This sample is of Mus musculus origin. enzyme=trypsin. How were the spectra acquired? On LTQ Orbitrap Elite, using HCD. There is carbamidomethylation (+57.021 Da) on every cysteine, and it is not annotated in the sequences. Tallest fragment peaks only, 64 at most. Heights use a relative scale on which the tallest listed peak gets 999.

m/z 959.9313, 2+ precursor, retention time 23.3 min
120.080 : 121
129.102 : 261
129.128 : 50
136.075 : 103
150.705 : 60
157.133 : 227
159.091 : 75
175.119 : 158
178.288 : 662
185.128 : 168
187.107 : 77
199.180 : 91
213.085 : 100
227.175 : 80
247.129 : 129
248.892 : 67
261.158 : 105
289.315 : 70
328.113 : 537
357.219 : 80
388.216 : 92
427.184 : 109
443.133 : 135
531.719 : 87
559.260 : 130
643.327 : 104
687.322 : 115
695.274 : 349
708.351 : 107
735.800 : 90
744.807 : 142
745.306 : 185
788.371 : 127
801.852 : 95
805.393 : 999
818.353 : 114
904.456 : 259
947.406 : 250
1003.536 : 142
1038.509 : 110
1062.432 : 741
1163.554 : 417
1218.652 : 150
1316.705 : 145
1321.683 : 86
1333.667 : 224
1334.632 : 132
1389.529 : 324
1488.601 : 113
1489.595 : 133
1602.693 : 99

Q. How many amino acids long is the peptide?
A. Length: 16 residues.

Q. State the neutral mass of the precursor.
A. It is 1917.848 Da, since (m/z − 1.00728) × 2 gives that value.

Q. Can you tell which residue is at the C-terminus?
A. That is aspartate (D).

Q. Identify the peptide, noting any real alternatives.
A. CRLEQMEDPDDVIALD - almost certain

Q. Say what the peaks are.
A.
- 247.129: y2
- 328.113: internal-DPD
- 427.184: internal-PDDV
- 531.719: b8^2
- 559.260: b4
- 687.322: b5
- 695.274: b11^2
- 735.800: b12-18^2
- 744.807: b12^2
- 745.306: b12^2 iso1
- 818.353: b6
- 947.406: b7
- 1062.432: b8
- 1389.529: b11
- 1488.601: b12
- 1489.595: b12 iso1
- 1602.693: y14
Likely also present: LLEETGICVVPGSGFGQR (2+, m/z 959.99): y1 175.119, b2 227.175, b6 643.327, y8 805.393, y9 904.456, y11 1163.554, y13 1333.667